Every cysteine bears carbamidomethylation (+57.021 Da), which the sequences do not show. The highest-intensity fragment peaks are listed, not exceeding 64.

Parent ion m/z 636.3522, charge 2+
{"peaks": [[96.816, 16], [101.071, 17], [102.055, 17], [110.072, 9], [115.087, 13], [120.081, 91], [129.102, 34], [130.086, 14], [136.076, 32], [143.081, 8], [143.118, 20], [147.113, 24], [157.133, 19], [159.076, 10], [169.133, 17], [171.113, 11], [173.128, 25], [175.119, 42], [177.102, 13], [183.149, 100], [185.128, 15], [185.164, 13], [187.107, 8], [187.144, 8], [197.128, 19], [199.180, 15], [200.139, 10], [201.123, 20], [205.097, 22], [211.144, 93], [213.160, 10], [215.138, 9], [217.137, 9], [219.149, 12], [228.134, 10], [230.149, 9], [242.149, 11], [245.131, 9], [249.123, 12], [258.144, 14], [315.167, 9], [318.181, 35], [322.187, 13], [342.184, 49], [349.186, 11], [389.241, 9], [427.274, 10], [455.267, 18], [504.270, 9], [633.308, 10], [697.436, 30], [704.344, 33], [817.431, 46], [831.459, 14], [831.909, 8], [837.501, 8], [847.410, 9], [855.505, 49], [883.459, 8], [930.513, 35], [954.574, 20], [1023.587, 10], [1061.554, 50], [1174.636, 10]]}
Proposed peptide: PLMIIAEDIEK - confident
Mass error: +4.4 ppm; Explained intensity: 43%; Backbone bonds with an ion: 9 of 10; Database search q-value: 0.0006; Neutral mass: 1270.690 Da; Stretches of unproven order: I9-E10
Fragment annotation: y1 +K (147.113); y3 +IE (389.241); y4 +D (504.270); y5 +E (633.308); y6 +A (704.344); y7 +I (817.431); y8 +I (930.513); y9 +M (1061.554); y10 +L (1174.636); b2 +PL (211.144); b3 +M (342.184); b4 +I (455.267); b8 (883.459); y1-18 (129.102); y1-17 (130.086); y2-18 (258.144); a2 (183.149); a4 (427.274); imm. E (102.055)

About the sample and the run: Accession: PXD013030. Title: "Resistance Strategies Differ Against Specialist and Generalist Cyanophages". Conditions of this sample: organism: Synechococcus; treatment: uninfected. Peptides were generated by digestion with trypsin. Instrument: Q Exactive, HCD.